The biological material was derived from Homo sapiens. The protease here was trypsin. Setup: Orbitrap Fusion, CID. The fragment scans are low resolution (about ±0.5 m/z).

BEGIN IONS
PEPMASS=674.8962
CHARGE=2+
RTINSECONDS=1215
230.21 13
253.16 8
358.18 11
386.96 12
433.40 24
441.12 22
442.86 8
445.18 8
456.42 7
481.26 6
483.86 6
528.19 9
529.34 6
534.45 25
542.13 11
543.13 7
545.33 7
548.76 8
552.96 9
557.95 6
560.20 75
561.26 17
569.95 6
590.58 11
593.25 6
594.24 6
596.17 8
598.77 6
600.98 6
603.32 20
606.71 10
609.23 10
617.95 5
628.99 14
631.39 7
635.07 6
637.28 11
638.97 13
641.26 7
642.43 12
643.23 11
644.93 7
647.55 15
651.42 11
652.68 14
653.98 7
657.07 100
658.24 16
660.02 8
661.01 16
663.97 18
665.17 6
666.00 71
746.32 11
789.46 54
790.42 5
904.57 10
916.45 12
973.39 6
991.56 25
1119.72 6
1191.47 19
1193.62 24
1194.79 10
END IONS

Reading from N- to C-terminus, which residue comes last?
Lysine, K.

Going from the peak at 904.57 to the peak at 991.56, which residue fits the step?
A difference of 86.99 is observed; it matches serine (S), residue mass 87.03.

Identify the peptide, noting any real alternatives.
[+229.1629]-QSDSVK[+42.0106]GK[+229.1629]
Est. probability: 99%

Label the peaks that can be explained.
b3+	560.20
p-H2O++	666.00
y5+	789.46
y7+	991.56
y2+	433.40
y3+	603.32
b3+ 13C	561.26
b6+	916.45
b1+	358.18
b5+	746.32
y6+	904.57
b2+	445.18
b7+	973.39
y5+ 13C	790.42

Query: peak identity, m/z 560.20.
m/z 560.20 is due to b3+, that is, the first 3 residues (QSD), charge 1+.

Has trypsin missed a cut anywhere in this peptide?
No.

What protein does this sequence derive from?
Small EDRK-rich factor 2 (SERF2, P84101), residues 18 to 25.